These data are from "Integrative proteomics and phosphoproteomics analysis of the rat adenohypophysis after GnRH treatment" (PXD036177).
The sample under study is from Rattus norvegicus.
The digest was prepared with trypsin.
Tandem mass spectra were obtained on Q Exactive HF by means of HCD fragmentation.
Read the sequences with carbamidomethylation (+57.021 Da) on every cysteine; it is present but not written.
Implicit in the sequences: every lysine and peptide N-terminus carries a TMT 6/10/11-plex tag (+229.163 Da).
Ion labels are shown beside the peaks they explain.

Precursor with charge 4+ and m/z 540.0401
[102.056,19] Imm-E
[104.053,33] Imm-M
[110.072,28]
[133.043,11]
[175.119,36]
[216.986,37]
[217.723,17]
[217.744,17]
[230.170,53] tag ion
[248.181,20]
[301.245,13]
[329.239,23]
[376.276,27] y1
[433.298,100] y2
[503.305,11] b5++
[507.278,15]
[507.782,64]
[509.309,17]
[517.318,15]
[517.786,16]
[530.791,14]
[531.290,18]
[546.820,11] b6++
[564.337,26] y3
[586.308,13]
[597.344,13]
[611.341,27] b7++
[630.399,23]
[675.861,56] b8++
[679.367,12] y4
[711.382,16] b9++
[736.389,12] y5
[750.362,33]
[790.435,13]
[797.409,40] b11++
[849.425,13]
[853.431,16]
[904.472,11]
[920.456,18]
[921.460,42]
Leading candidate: KSETTSEEAGDMGK 0.99
Mods: only the fixed ones; Calculated mass: 2156.1239 Da; Precursor mass error: +3.4 ppm; Backbone bonds with an ion: 9 of 13; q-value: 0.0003; Precursor neutral mass: 2156.131 Da; Order not fixed by the main ion series: K1-T5